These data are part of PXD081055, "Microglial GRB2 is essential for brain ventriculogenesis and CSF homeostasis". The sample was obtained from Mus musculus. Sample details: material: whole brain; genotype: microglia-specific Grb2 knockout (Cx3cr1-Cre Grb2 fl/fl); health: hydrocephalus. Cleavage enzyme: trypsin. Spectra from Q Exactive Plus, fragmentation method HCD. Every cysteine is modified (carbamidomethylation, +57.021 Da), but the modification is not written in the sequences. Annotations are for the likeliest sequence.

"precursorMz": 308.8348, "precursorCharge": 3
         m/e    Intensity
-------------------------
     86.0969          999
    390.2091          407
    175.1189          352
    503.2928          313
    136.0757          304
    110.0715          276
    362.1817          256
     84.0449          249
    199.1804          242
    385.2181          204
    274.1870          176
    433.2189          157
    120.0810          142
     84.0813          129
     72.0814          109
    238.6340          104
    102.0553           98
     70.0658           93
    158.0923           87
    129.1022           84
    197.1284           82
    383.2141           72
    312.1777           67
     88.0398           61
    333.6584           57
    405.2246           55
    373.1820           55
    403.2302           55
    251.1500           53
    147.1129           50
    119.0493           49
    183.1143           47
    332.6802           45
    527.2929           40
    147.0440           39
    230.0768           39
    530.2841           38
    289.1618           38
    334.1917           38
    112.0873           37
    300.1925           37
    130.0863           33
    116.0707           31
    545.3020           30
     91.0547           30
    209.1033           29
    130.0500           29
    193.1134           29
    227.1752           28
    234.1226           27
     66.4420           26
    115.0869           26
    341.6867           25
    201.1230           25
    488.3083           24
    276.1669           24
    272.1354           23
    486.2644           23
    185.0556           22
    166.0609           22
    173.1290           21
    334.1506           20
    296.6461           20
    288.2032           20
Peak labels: 175.1189 y1, 274.1870 y2, 403.2302 y3, 545.3020 y5, 341.6867 y6++, 158.0923 y1-NH3, 385.2181 y3-H2O, 193.1134 y3-H2O++, 527.2929 y5-H2O, 332.6802 y6-H2O++, 362.1817 b3-H2O, 433.2189 b4-H2O, 102.0553 a1, 209.1033 internal-HA, 251.1500 internal-LH, 72.0814 Imm-V, 84.0449 Imm-E-H2O, 86.0969 Imm-L/I, 110.0715 Imm-H, 112.0873 Imm-R-NH3
Potential peptides: {"ELHAAEVR": "99%"}
Modified residues: none | Chemical formula: C39H65N13O13 | Calculated mass: 923.4825 Da | Mass error: +0.1 ppm | Share of listed intensity explained: 51% | Backbone bonds with an ion: 5 of 7 | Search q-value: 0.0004 | Neutral mass: 923.483 Da | Stretches of unproven order: E1-L2